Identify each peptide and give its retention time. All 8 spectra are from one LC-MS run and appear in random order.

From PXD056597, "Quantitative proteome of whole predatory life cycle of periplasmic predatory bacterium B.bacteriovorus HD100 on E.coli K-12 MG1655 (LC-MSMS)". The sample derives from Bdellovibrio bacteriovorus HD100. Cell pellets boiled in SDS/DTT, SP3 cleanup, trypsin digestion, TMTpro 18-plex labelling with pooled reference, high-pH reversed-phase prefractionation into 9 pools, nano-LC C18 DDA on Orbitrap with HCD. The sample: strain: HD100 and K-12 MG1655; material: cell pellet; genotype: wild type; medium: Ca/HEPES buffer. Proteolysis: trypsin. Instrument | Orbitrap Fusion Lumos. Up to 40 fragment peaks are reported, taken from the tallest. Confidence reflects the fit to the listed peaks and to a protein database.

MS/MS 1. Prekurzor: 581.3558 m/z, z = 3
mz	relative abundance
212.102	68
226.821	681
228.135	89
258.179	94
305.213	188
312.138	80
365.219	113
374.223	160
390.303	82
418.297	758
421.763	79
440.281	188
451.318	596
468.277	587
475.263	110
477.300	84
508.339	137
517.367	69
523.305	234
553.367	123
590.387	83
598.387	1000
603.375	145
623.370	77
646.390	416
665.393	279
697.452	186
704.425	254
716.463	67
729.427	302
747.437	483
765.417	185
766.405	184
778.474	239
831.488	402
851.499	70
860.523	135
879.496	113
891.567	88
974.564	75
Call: (tmtpro)-LPMTLNAVFK(tmtpro)
Match confidence: 99%
Ion assignments:
internal-LN	228.135
intact tag	305.213
a1	390.303
b1	418.297
y1	451.318
y2	598.387
b3	646.390
y3	697.452
b4-H2O	729.427
b4	747.437
b5	860.523
b6	974.564
Retention time: 88.0 min

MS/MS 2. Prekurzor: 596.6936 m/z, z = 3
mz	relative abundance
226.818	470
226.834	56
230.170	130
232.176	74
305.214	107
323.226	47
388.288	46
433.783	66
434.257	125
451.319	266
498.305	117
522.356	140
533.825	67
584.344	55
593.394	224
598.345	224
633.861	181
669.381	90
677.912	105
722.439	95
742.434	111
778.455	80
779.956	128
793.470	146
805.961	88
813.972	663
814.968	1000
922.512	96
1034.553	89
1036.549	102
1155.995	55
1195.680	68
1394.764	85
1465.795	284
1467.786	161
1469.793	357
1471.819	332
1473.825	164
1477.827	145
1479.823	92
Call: (tmtpro)-EK(tmtpro)EAEAAK(tmtpro)
Match confidence: 99%
Ion assignments:
intact tag	305.214
b2++	433.783
b1	434.257
y1	451.319
b3++	498.305
y2	522.356
b4++	533.825
y3	593.394
b5++	598.345
b6++	633.861
b7++	669.381
y7++	677.912
y4	722.439
y5	793.470
y6	922.512
b5	1195.680
Retention time: 38.3 min

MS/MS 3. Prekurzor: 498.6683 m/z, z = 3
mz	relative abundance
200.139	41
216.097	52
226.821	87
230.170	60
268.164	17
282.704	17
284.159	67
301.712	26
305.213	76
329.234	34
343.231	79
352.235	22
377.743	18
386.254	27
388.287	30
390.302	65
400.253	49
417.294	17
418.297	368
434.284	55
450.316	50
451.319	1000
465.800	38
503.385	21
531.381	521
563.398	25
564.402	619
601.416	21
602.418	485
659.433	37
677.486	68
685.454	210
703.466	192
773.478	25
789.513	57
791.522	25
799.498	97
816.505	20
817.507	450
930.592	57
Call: (tmtpro)-LLATNLLK(tmtpro)
Match confidence: 99%
Ion assignments:
internal-TN	216.097
y2++	282.704
intact tag	305.213
a1	390.302
b1	418.297
y1	451.319
a2	503.385
b2	531.381
y2	564.402
b3	602.418
y3	677.486
b4-H2O	685.454
b4	703.466
a5	789.513
y4	791.522
b5-H2O	799.498
b5	817.507
b6	930.592
Retention time: 83.6 min

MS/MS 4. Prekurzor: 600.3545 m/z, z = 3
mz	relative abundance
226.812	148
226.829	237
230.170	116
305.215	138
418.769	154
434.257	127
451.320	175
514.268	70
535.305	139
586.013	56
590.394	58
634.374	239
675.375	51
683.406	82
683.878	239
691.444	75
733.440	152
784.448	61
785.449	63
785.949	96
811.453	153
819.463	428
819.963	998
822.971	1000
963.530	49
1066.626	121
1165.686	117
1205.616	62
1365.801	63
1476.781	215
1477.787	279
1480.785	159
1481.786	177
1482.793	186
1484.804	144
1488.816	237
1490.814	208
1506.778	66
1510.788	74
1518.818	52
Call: (tmtpro)-ETVVTEQTRK(tmtpro)
Match confidence: 99%
Ion assignments:
intact tag	305.215
y4++	418.769
b1	434.257
y1	451.320
b2	535.305
y2-NH3	590.394
b3	634.374
y9++	683.406
y3-NH3	691.444
b4	733.440
b6	963.530
y6	1066.626
y7	1165.686
y9	1365.801
Retention time: 41.3 min

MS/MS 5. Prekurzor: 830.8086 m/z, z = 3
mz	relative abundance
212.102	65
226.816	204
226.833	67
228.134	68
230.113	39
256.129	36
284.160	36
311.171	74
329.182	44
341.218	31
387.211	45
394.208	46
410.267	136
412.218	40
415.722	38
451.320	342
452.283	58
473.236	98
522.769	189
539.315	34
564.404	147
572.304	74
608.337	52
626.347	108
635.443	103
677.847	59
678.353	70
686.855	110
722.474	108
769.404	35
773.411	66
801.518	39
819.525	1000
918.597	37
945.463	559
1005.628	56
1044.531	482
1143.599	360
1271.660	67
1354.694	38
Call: (tmtpro)-FSSFGDVVQTLSVPSAIK(tmtpro)
Match confidence: 99%
Ion assignments:
internal-QT-H2O	212.102
internal-VQ	228.134
internal-QT	230.113
internal-PSA	256.129
internal-SVP	284.160
internal-VQT-H2O	311.171
internal-VQT	329.182
y5++	410.267
y1	451.320
b1	452.283
b2	539.315
y2	564.404
b3-H2O	608.337
b3	626.347
y3	635.443
y4	722.474
b4	773.411
y5-H2O	801.518
y5	819.525
y6	918.597
b6	945.463
y7	1005.628
b7	1044.531
b8	1143.599
b9	1271.660
b10-H2O	1354.694
Retention time: 89.5 min

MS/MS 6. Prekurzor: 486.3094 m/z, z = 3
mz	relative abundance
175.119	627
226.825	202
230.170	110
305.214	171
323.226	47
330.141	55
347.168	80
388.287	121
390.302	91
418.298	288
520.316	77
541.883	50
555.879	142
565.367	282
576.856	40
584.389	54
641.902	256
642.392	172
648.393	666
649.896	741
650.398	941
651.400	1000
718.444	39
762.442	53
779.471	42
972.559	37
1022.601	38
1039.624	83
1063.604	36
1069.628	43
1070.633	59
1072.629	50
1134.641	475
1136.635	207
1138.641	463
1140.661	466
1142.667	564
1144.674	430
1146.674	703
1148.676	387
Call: (tmtpro)-LFLK(tmtpro)GDR
Match confidence: 99%
Ion assignments:
y1	175.119
intact tag	305.214
y3-NH3	330.141
y3	347.168
a1	390.302
b1	418.298
y6++	520.316
b4++	555.879
b2	565.367
b5++	584.389
b6++	641.902
internal-LK(tmtpro)GD	718.444
y4-NH3	762.442
y4	779.471
y6-NH3	1022.601
y6	1039.624
Retention time: 62.4 min

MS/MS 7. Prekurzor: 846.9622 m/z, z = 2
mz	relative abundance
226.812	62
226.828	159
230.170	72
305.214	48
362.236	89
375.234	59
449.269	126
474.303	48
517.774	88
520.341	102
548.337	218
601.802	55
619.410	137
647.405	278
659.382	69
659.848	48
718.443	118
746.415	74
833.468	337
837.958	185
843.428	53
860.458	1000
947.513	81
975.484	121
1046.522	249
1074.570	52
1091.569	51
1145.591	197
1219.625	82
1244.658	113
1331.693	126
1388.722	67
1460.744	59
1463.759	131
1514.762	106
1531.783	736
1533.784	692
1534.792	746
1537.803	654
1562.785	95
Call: (tmtpro)-GSVVADNSGQVLSR
Match confidence: 99%
Ion assignments:
intact tag	305.214
b1	362.236
y3	375.234
b2	449.269
y4	474.303
a3	520.341
b3	548.337
a4	619.410
b4	647.405
y6	659.382
b5	718.443
y7	746.415
b6	833.468
parent-H2O++	837.958
y8-NH3	843.428
y8	860.458
b7	947.513
y9	975.484
y10	1046.522
b9	1091.569
y11	1145.591
b10	1219.625
y12	1244.658
y13	1331.693
Retention time: 47.6 min

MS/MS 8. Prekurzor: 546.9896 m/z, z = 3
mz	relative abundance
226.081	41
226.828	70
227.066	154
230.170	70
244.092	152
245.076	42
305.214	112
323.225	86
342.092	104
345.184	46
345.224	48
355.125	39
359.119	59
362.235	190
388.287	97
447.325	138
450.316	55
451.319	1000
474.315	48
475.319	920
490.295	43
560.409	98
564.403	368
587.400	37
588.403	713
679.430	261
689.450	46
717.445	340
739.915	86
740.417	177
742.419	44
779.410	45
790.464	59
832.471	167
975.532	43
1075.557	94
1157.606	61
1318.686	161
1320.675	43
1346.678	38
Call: (tmtpro)-GLIEDQDLK(tmtpro)
Match confidence: 99%
Ion assignments:
internal-ED-H2O	227.066
internal-DQ	244.092
internal-ED	245.076
intact tag	305.214
internal-DQD	359.119
b1	362.235
a2	447.325
y1	451.319
b2	475.319
a3	560.409
y2	564.403
b3	588.403
y3	679.430
a4	689.450
b4	717.445
y4-NH3	790.464
b5	832.471
b7	1075.557
Retention time: 63.8 min